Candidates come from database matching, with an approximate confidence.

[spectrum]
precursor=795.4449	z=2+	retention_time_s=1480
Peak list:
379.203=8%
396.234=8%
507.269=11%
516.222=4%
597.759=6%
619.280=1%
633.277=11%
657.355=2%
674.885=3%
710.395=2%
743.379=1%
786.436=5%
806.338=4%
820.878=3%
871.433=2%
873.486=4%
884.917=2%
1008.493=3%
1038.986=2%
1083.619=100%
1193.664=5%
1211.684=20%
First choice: AVAHQPISIAIEAGGR
Confidence: probable
Other candidates: none in contention
Mods: none; Chemical formula: C69H116N22O21; Calculated monoisotopic mass: 1588.8685 Da; Precursor mass error: +4.2 ppm; Intensity explained: 74%; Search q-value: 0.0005; Measured neutral mass: 1588.875 Da
Identified fragments: b4 at 379.203; b5 at 507.269; y14^2 at 710.395; y8 at 786.436; y9 at 873.486; y11 at 1083.619; y12-H2O at 1193.664; y12 at 1211.684

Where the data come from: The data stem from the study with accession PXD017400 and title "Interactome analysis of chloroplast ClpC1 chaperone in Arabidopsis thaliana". Species: Arabidopsis thaliana. Sample conditions: material: rosette leaf, StrepTactin affinity eluate. The enzyme used for digestion was trypsin. Which instrument? Q Exactive.